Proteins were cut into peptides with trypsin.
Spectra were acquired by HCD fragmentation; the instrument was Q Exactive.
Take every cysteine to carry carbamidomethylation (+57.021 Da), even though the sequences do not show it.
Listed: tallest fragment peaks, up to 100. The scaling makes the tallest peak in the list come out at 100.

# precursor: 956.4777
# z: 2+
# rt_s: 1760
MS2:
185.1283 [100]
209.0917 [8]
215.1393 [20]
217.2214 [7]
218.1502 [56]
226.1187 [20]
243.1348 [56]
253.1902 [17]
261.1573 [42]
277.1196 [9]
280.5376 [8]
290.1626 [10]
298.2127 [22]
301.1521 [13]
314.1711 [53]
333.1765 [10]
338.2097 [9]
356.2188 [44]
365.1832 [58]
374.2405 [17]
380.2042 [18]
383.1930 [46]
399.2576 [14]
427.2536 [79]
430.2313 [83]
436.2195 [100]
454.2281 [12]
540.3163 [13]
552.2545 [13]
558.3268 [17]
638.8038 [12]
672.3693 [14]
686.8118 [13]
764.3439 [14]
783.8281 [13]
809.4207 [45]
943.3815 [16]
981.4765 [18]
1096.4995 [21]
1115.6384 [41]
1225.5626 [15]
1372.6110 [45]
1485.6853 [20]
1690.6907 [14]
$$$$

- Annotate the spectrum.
  185.1283: b2 | 215.1393: internal IE-CO | 218.1502: y2 | 243.1348: internal IE | 277.1196: internal FE | 298.2127: b3 | 314.1711: internal AIE | 333.1765: y3 | 338.2097: internal IEL-H2O | 356.2188: internal IEL | 380.2042: internal HNK | 399.2576: a4 | 427.2536: b4 | 430.2313: y4 | 540.3163: y5-H2O | 558.3268: y5 | 672.3693: y6 | 686.8118: y12^2 | 809.4207: y7 | 981.4765: y9 | 1096.4995: y10 | 1372.6110: y12 | 1485.6853: y13

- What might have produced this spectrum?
  IAIELFEDGDHNKPDAK
ID confidence: 99%
Next best: -

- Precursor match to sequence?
  Error +1.8 ppm vs. calculated m/z 956.4760.

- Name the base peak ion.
  For m/z 185.1283, the assignment is b2: the first 2 residues (IA), charge 1+.

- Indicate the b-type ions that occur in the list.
  b2, b3 and b4.